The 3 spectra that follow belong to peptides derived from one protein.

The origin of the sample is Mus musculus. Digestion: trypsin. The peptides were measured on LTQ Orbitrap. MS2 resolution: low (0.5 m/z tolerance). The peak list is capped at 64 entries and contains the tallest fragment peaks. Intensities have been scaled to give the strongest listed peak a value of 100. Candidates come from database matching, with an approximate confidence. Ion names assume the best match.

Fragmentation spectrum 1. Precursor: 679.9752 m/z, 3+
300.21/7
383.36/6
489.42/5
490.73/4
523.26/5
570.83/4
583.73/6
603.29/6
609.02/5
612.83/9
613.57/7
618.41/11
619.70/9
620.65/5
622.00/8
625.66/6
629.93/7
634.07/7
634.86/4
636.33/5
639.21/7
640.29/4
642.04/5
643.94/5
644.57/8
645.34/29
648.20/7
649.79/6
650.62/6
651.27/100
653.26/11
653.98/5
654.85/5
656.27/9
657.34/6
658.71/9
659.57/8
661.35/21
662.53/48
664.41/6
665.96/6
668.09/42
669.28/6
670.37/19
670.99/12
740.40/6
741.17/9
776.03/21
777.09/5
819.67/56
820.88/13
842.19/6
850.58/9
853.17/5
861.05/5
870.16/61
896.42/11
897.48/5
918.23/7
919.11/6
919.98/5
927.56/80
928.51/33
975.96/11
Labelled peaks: {"y4": 489.42, "y5 +E": 618.41, "y7 +TM": 850.58, "y10++ +C(+71.04)YE": 658.71, "y11++ +Y": 740.40, "y12++ +A": 776.03, "y13++ +S": 819.67, "y14++ +T": 870.16, "y15++ +D": 927.56, "y16++ +P": 975.96, "y16+++": 651.27, "b3 +SPD": 300.21, "b8": 896.42, "b11++ +YET": 645.34, "b8 iso1": 897.48}
Candidates: {"SPDTSAYC(+71.04)YETMEKITK": "85%", "anything else": "15%"}

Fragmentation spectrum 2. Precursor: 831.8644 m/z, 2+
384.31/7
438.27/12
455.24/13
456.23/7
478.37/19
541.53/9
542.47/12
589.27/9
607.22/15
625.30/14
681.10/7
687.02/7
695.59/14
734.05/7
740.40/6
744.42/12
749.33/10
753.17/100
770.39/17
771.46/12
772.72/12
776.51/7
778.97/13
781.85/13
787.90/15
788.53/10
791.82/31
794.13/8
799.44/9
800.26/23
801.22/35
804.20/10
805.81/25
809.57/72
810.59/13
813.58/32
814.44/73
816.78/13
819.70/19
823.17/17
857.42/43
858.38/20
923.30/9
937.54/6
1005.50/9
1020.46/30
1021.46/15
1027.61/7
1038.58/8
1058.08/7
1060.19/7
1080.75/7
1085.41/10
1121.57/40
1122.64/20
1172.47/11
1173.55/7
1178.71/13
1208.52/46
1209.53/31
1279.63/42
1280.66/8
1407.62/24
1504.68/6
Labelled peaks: {"y4": 478.37, "y5 +E": 607.22, "y6 +Y": 770.39, "y7 +S": 857.42, "y8 +Y": 1020.46, "y9 +T": 1121.57, "y10 +S": 1208.52, "y11 +A": 1279.63, "y12 +Q": 1407.62, "y13 +P": 1504.68, "y13++": 753.17, "b3 +(+57.02)-TPQ": 384.31, "b4 +A": 455.24, "y5-H2O": 589.27, "b4-NH3": 438.27, "b6-H2O": 625.30, "b9-H2O": 1038.58, "p-H2O++": 823.17, "y7 iso1": 858.38, "y8 iso1": 1021.46, "y9 iso1": 1122.64, "y10 iso1": 1209.53, "y11 iso1": 1280.66}
Candidates: {"(+57.02)-TPQASTYSYETSDR": "85%", "anything else": "15%"}

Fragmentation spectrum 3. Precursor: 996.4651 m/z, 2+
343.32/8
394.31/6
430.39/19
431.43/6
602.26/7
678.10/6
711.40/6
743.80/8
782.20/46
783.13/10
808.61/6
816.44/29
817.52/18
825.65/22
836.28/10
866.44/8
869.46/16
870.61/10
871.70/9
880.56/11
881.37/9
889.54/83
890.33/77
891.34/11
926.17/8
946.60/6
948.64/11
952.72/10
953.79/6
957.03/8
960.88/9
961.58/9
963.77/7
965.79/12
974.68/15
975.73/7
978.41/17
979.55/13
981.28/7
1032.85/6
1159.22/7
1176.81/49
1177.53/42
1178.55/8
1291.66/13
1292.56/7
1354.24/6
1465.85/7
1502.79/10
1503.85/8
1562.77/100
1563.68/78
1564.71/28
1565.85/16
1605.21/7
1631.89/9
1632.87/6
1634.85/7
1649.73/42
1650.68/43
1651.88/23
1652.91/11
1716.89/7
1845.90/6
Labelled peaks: {"y7": 869.46, "y10 +SGY": 1176.81, "y11 +D": 1291.66, "y12 +C(+71.04)": 1465.85, "y13 +P": 1562.77, "y13++": 782.20, "y14 +S": 1649.73, "y14++": 825.65, "y15++ +K": 889.54, "b3 +TIK": 343.32, "b4 +S": 430.39, "b7 +PC(+71.04)D": 816.44, "b13": 1502.79, "b15 +TI": 1716.89, "b16 +E": 1845.90, "y5-NH3": 602.26, "y15-H2O++": 880.56, "b4 iso1": 431.43, "b7 iso1": 817.52, "y7 iso1": 870.61, "y11 iso1": 1292.56, "b13 iso1": 1503.85, "y13 iso1": 1563.68, "y14 iso1": 1650.68}
Candidates: {"TIKSPC(+71.04)DSGYSYETIEK": "90%"}

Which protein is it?
Microtubule-associated protein 1B (Map1b, P14873).